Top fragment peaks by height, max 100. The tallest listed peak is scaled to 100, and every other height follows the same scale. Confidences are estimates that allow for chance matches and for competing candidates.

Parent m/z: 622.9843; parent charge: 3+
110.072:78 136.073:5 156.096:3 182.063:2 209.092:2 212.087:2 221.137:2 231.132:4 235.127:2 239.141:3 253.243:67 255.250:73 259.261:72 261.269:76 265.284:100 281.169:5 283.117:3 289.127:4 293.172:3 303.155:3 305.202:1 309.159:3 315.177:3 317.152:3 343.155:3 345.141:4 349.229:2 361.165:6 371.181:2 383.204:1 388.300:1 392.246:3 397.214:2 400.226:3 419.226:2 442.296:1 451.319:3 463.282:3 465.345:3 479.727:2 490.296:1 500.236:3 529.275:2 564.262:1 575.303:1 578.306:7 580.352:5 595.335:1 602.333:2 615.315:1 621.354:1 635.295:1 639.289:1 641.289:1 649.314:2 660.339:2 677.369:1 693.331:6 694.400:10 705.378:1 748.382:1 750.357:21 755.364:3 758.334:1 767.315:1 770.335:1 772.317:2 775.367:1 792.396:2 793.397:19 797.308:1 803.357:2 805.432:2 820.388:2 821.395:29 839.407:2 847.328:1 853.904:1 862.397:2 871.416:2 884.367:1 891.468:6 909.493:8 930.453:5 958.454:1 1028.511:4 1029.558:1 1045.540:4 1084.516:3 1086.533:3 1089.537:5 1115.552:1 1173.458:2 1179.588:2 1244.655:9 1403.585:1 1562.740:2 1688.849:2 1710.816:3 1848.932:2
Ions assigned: 451.319 = y1+ | 580.352 = y2+ | 694.400 = y3+ | 909.493 = y5+ | 392.246 = b1+ | 463.282 = b2+ | 578.306 = b3+ | 693.331 = b4+ | 750.357 = b5+ | 821.395 = b6+ | 958.454 = b7+ | 479.727 = b7++ | 677.369 = y3-NH3+ | 805.432 = y4-NH3+ | 635.295 = b10-H2O++ | 793.397 = a6+ | 930.453 = a7+ | 110.072 = imm H
Call: (tmtpro)-SADDGAHSQNEK(tmtpro) (very high)
Mods: a TMTpro tag on the N-terminus and a TMTpro tag on K12
Elemental formula: C64[13C]14H125N19[15N]4O29
Monoisotopic mass: 1865.9365 Da
Precursor mass error: -2.9 ppm
Matched intensity: 26%
Backbone bonds with an ion: 10 of 11
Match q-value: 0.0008
Measured neutral mass: 1865.931 Da
Peptide ends: one end was not made by the enzyme
Order not fixed by the main ion series: S8-Q9

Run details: In terms of species, the sample is from Cricetulus griseus. Sample details: run type: fraction series; strain: CHO-K1 GS; material: cells; extract: tryptic peptides, high pH reversed-phase fraction; fraction: fraction 1. The digestion used trypsin. Which instrument? timsTOF Pro.